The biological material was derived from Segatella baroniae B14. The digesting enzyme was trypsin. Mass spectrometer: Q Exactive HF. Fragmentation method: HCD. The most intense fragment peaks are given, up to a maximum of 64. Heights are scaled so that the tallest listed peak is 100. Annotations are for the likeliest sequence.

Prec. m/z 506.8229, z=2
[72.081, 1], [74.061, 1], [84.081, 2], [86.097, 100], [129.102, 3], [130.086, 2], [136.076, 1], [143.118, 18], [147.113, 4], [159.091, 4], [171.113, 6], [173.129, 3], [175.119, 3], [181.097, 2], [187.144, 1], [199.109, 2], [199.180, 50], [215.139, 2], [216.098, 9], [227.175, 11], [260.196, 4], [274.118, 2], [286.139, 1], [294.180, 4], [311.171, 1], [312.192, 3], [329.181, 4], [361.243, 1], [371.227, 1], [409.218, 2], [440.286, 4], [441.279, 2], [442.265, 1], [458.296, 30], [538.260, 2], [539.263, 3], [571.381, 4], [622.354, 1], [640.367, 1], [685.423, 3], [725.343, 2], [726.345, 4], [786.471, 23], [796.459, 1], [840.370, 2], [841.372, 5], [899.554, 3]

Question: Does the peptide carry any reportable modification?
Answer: No, there is none to report.

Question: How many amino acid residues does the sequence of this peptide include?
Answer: Length: 9 residues.

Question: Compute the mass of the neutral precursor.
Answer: Result 1011.631 Da; calc: (m/z − 1.00728) × 2.

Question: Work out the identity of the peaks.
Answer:
147.113 → y1
260.196 → y2
361.243 → y3
458.296 → y4
571.381 → y5
685.423 → y6
786.471 → y7
899.554 → y8
227.175 → b2
442.265 → b4
129.102 → y1-H2O
130.086 → y1-NH3
440.286 → y4-H2O
199.180 → a2
171.113 → internal PT-CO
181.097 → internal PT-H2O
187.144 → internal IT-CO
199.109 → internal PT
215.139 → internal IT
216.098 → internal TN
294.180 → internal IPT-H2O
311.171 → internal ITN-H2O
312.192 → internal IPT
329.181 → internal ITN
74.061 → immonium T
84.081 → immonium K-NH3
86.097 → immonium L/I

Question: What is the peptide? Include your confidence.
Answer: IITNIPTLK [99%]

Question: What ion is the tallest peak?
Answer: The ion at m/z 86.097 is immonium L/I, corresponding to the immonium ion of leucine or isoleucine.

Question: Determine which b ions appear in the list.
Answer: b2 and b4.

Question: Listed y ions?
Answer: y1, y2, y3, y4, y5, y6, y7 and y8.